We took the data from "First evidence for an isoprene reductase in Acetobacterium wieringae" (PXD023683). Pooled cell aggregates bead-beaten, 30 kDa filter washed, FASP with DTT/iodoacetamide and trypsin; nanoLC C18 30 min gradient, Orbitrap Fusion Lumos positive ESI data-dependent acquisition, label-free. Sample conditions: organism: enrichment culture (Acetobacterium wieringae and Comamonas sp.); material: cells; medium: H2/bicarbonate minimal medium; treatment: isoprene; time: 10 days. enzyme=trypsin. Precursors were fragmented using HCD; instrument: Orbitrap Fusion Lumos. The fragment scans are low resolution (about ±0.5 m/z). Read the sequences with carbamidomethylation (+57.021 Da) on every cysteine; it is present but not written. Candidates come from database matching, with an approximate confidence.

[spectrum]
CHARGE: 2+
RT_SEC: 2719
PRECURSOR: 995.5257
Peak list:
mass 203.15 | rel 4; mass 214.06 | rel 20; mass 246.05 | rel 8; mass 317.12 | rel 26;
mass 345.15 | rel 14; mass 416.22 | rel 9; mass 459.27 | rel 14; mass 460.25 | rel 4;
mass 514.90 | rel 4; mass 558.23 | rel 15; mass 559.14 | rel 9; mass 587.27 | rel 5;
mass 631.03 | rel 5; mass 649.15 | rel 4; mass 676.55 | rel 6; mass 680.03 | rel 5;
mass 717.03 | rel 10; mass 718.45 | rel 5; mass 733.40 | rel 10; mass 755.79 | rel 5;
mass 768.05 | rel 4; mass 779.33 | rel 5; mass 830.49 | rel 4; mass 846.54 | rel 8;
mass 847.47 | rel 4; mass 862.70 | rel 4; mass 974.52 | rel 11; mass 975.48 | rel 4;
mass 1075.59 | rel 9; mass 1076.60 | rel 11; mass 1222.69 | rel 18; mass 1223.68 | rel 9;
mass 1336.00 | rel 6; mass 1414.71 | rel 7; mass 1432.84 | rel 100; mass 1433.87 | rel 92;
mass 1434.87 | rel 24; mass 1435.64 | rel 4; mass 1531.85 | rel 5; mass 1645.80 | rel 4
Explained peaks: y14 at 1432.84, y14 isotope at 1433.87, a3 at 317.12, b2 at 214.06, y12 at 1222.69, b5 at 558.23, b4 at 459.27, b3 at 345.15, y10 at 974.52, y7 at 733.40, y14++ at 717.03, y11 at 1075.59, y12 isotope at 1223.68, y2 at 246.05, y8 at 846.54, y14-H2O at 1414.71, y6 at 676.55, y15 at 1531.85, b4 isotope at 460.25, y10 isotope at 975.48, y16 at 1645.80, y8 isotope at 847.47
Match: (carb)-VAMNVPIFTGALGSTEIAR [highly likely, 90%]
Modifications: carbamylation on the N-terminus | Monoisotopic mass: 1989.0353 Da | Explained intensity: 77% | Precursor neutral mass: 1989.037 Da | Residues the ladder does not order: V1-A2, P6-I7, G10-A11, S14-I17, A18-R19